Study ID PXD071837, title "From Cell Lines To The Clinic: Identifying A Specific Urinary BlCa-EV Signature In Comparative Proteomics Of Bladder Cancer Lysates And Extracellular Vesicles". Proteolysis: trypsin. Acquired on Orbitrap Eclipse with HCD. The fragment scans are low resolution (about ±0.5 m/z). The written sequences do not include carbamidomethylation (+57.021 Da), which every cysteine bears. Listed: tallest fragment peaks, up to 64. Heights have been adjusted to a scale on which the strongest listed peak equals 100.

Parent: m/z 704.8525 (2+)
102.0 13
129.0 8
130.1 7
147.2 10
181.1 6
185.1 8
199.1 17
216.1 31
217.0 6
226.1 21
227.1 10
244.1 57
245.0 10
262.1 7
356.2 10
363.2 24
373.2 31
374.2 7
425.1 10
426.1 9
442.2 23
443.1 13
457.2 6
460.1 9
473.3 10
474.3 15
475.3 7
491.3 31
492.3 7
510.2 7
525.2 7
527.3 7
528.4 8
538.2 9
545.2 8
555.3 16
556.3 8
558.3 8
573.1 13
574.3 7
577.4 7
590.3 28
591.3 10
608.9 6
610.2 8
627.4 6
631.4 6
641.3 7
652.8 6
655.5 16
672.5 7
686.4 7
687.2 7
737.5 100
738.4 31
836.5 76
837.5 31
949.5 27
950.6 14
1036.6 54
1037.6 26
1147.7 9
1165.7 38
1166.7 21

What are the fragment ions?
244.1 is b(2), 1036.6 is y(9), 1165.7 is y(10), 373.2 is b(3), 216.1 is a(2), 1037.6 is y(9) iso1, 226.1 is b(2)-H2O, 1166.7 is y(10) iso1, 356.2 is b(3)-NH3 or y(3)-H2O, 147.2 is y(1), 460.1 is a(4), 1147.7 is y(10)-H2O, 129.0 is y(1)-H2O, 545.2 is b(5), 527.3 is b(5)-H2O

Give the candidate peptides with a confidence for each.
QDEDGYITLNIK - 90%